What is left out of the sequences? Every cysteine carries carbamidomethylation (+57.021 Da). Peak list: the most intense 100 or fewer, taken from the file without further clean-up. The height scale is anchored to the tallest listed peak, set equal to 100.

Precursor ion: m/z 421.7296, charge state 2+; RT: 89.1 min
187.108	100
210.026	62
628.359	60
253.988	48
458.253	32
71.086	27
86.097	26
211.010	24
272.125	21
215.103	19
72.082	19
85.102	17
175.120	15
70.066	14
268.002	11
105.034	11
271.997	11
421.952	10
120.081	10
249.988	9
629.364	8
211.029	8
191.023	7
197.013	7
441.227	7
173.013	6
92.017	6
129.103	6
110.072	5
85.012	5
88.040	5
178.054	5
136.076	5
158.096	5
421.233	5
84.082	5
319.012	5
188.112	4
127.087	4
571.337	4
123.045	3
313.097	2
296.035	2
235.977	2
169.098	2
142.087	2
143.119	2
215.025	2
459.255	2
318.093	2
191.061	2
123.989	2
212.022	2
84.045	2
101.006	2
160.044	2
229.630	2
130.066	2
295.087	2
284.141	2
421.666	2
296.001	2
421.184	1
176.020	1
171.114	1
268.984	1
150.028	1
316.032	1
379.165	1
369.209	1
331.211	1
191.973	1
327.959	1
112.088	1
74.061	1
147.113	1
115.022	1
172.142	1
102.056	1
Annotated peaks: imm. P (70.07) | imm. V (72.08) | imm. L/I (86.10) | a1 (88.04) | imm. R-NH3 (112.09) | int. GL-CO (143.12) | int. GL (171.11) | y1 (175.12) | a2 (187.11) | a2 M+1 (188.11) | b2 (215.10) | b3 (272.13) | int. PW (284.14) | y3-NH3 (441.23) | y3 (458.25) | y3 M+1 (459.26) | y4 (571.34) | y5 (628.36) | y5 M+1 (629.36)
Interpretation: DVGLPWR (confidence 90%)
Formula: C39H59N11O10
Intensity explained: 48%
Cleavages seen: 4 of 6
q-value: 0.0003
Precursor neutral mass: 841.445 Da
Stretches of unproven order: D1-V2, P5-W6

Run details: Protein cleavage by trypsin. Data were collected on Q Exactive.